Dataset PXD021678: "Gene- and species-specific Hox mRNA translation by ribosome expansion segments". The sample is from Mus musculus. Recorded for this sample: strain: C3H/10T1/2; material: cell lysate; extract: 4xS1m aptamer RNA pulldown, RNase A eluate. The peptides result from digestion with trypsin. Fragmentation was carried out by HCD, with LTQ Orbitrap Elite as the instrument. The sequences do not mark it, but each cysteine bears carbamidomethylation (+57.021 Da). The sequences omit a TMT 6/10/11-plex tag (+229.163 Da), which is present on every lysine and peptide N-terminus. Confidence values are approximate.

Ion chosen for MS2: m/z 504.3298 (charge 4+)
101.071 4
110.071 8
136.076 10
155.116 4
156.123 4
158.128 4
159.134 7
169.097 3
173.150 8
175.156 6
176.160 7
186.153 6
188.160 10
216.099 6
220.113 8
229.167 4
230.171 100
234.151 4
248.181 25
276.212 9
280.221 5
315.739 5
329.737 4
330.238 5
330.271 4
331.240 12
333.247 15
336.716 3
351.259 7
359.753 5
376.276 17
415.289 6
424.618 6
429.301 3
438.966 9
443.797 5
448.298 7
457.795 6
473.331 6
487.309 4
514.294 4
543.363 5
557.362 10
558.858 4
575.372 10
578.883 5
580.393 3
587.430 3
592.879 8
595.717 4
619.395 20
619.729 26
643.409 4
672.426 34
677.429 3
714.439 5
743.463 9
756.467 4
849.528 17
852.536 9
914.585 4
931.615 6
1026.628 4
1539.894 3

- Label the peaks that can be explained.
  immonium Q 101.07; whole tag 230.17; b_2 2+ 329.74; y_4 2+ 336.72; y_1 376.28; b_6 3+ 424.62; b_7 3+ 448.30; b_5 2+ 457.80; y_2-NH3 487.31; y_3-H2O 557.36; y_3 575.37; b_1 587.43; y_8 2+ 643.41; y_4 672.43; y_10 2+ 714.44; y_5 743.46; b_5 914.59

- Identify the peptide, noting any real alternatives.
  KAAGQKAPAQK
Probability: 99%

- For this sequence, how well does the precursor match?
  The calculated m/z equals 504.3290; accordingly, the error equals +1.5 ppm.

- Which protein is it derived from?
  Large ribosomal subunit protein eL14 (Rpl14, Q9CR57), residues 174 to 184 (shared; other genes: 1).

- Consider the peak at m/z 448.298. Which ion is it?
  For m/z 448.298, the assignment is b_7 3+: the first 7 residues (KAAGQKA), charge 3+.

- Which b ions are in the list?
  b1, b2, b5, b6 and b7.